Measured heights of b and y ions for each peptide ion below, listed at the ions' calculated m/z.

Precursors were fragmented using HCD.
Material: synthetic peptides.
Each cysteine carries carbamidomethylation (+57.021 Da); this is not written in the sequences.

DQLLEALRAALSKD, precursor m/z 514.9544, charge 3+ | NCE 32
	134.045 <450> [y1]
	244.093 <10000> [b2]
	262.140 <1753> [y2]
	349.172 <1481> [y3]
	357.177 <1917> [b3]
	437.261 <582> [y8^2]
	462.256 <410> [y4]
	470.261 <258> [b4]
	470.267 <258> [b8^2]
	472.780 <2483> [y9^2]
	533.293 <379> [y5]
	537.301 <5879> [y10^2]
	593.843 <8237> [y11^2]
	604.330 <228> [y6]
	650.385 <7402> [y12^2]
	760.431 <303> [y7]
	873.515 <348> [y8]
	944.552 <779> [y9]
	1073.595 <1302> [y10]

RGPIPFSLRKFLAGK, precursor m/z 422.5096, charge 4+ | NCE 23
	147.113 <131> [y1]
	156.095 <124> [b3^2]
	204.134 <176> [y2]
	212.637 <47> [b4^2]
	214.130 <2451> [b2]
	261.163 <649> [b5^2]
	268.166 <43> [y5^2]
	275.171 <209> [y3]
	311.183 <1216> [b3]
	334.698 <43> [b6^2]
	340.550 <59> [y9^3]
	388.255 <103> [y4]
	410.264 <23> [y7^2]
	421.924 <10000> [y11^3]
	424.267 <6001> [b4]
	433.928 <58> [b11^3]
	466.806 <236> [y8^2]
	495.301 <45> [b13^3]
	510.322 <2893> [y9^2]
	535.324 <60> [y5]
	576.854 <133> [b10^2]
	583.856 <4089> [y10^2]
	632.382 <9487> [y11^2]
	668.388 <64> [b6]
	688.924 <37> [y12^2]
	1019.636 <34> [y9]

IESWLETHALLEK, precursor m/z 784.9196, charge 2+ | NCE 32
	147.113 <3086> [y1]
	243.134 <10000> [b2]
	276.155 <2566> [y2]
	330.166 <5044> [b3]
	389.239 <2698> [y3]
	406.237 <358> [y7^2]
	470.759 <323> [y8^2]
	498.743 <216> [b8^2]
	502.324 <2192> [y4]
	516.245 <1829> [b4]
	527.301 <1991> [y9^2]
	534.261 <725> [b9^2]
	573.361 <2778> [y5]
	620.340 <1566> [y10^2]
	629.329 <479> [b5]
	647.346 <576> [b11^2]
	663.856 <5298> [y11^2]
	710.420 <3315> [y6]
	728.378 <2700> [y12^2]
	758.372 <200> [b6]
	811.467 <5522> [y7]
	940.510 <9521> [y8]
	996.479 <475> [b8]
	1053.594 <9219> [y9]
	1067.516 <2300> [b9]
	1180.600 <3381> [b10]
	1239.673 <2549> [y10]
	1293.684 <665> [b11]
	1326.705 <5903> [y11]
	1422.726 <479> [b12]
	1455.748 <728> [y12]

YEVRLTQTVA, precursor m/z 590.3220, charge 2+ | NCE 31
	189.123 <2488> [y2]
	293.113 <3616> [b2]
	381.711 <553> [b6^2]
	445.740 <1196> [b7^2]
	496.264 <1246> [b8^2]
	548.283 <968> [b4]
	661.367 <1078> [b5]
	762.414 <3008> [b6]
	788.462 <472> [y7]
	887.531 <1287> [y8]
	890.473 <6665> [b7]
	991.521 <10000> [b8]

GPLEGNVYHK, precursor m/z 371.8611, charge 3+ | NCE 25
	147.113 <5031> [y1]
	155.081 <7698> [b2]
	268.166 <2766> [b3]
	273.655 <1606> [y4^2]
	284.172 <2669> [y2]
	359.188 <2550> [y6^2]
	423.709 <2865> [y7^2]
	447.235 <9121> [y3]
	480.251 <10000> [y8^2]
	546.303 <3245> [y4]
	717.368 <8077> [y6]
	846.410 <2872> [y7]

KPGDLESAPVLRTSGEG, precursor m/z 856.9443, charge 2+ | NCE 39
	226.155 <1969> [b2]
	283.176 <766> [b3]
	398.203 <1550> [b4]
	450.183 <220> [y5]
	511.287 <523> [b5]
	606.284 <1129> [y6]
	640.330 <414> [b6]
	719.368 <844> [y7]
	727.362 <321> [b7]
	792.897 <562> [y16^2]
	798.399 <785> [b8]
	818.437 <544> [y8]
	915.489 <10000> [y9]
	986.527 <3440> [y10]
	994.520 <560> [b10]
	1073.559 <8726> [y11]
	1107.604 <277> [b11]
	1202.601 <5435> [y12]
	1315.685 <4758> [y13]
	1430.712 <1573> [y14]
	1487.734 <4260> [y15]
	1584.786 <4446> [y16]

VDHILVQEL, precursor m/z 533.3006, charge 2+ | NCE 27
	132.102 <5176> [y1]
	261.145 <1814> [y2]
	339.203 <862> [b6^2]
	352.162 <2661> [b3]
	389.203 <740> [y3]
	403.232 <1349> [b7^2]
	465.246 <4707> [b4]
	467.753 <1146> [b8^2]
	578.330 <8276> [b5]
	677.398 <10000> [b6]
	805.457 <5918> [b7]
	934.499 <4912> [b8]

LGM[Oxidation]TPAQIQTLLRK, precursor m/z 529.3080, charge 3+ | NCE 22
	147.113 <153> [y1]
	171.113 <1932> [b2]
	303.214 <133> [y2]
	315.719 <121> [y5^2]
	318.148 <1738> [b3]
	379.748 <220> [y6^2]
	416.298 <267> [y3]
	419.196 <1211> [b4]
	436.290 <300> [y7^2]
	500.319 <230> [y8^2]
	516.249 <44> [b5]
	535.838 <294> [y9^2]
	584.364 <9512> [y10^2]
	587.286 <157> [b6]
	630.430 <922> [y5]
	634.888 <8159> [y11^2]
	708.406 <4995> [y12^2]
	715.344 <515> [b7]
	720.406 <151> [b13^2]
	736.916 <10000> [y13^2]
	758.488 <679> [y6]
	828.428 <122> [b8]
	871.572 <255> [y7]
	999.631 <40> [y8]
	1167.721 <107> [y10]

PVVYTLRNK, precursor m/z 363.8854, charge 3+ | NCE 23
	147.113 <3088> [y1]
	197.128 <2200> [b2]
	296.197 <577> [b3]
	397.730 <2424> [y6^2]
	447.264 <10000> [y7^2]
	459.260 <840> [b4]
	496.798 <6958> [y8^2]
	530.341 <770> [y4]
	631.389 <2294> [y5]
	794.452 <2114> [y6]